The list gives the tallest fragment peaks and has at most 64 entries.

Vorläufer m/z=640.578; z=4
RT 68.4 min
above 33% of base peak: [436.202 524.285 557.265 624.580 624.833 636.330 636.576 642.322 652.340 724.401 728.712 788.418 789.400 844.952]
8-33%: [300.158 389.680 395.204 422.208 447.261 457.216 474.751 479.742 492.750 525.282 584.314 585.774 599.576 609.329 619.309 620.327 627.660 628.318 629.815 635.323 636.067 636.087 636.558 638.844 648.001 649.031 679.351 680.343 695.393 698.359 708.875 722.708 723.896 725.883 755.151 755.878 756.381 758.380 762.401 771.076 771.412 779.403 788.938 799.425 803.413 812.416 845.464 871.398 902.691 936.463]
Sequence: M(+15.99)TKLEDHLEGIINIFHQYSVR
Posterior probability: 0.99
Modifications: oxidation on M1 | Monoisotopic mass: 2558.2951 Da | Share of listed intensity explained: 67% | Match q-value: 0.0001 | Taxon: Bos taurus | Order not fixed by the main ion series: M1-T2, K3-E5, I12-N13, Y18-R21
Fragment matches:
| m/z | ion |
|---|---|
| 524.29 | y4 |
| 652.34 | y5 |
| 789.40 | y6 |
| 395.20 | y6^2+ |
| 936.46 | y7 |
| 525.28 | y8^2+ |
| 638.84 | y10^2+ |
| 695.39 | y11^2+ |
| 723.90 | y12^2+ |
| 788.42 | y13^2+ |
| 844.95 | y14^2+ |
| 609.33 | y15^3+ |
| 771.08 | y19^3+ |
| 619.31 | b5 |
| 871.40 | b7 |
| 436.20 | b7^2+ |
| 492.75 | b8^2+ |
| 557.27 | b9^2+ |
| 585.77 | b10^2+ |
| 642.32 | b11^2+ |
| 755.88 | b13^2+ |
| 812.42 | b14^2+ |
| 679.35 | b17^3+ |
| 635.32 | y5-NH3 |
| 779.40 | y13-H2O^2+ |
| 803.41 | b14-H2O^2+ |
| 624.58 | precursor-CH4SO^4+ |
| 636.09 | precursor-H2O^4+ |
| 636.33 | precursor-NH3^4+ |
| 624.83 | precursor-CH4SO^4+ 13C |
| 636.58 | precursor-NH3^4+ 13C |
| 756.38 | b13^2+ 13C |
| 771.41 | y19^3+ 13C |

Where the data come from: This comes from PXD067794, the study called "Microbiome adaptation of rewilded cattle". Organism: Bos taurus. Experimental condition: material: feces; setting: rewilded free-ranging herd, forest and coastal foraging; extract: microbial cell protein, in-gel tryptic digest. Proteolysis: trypsin. The instrument used was timsTOF Pro.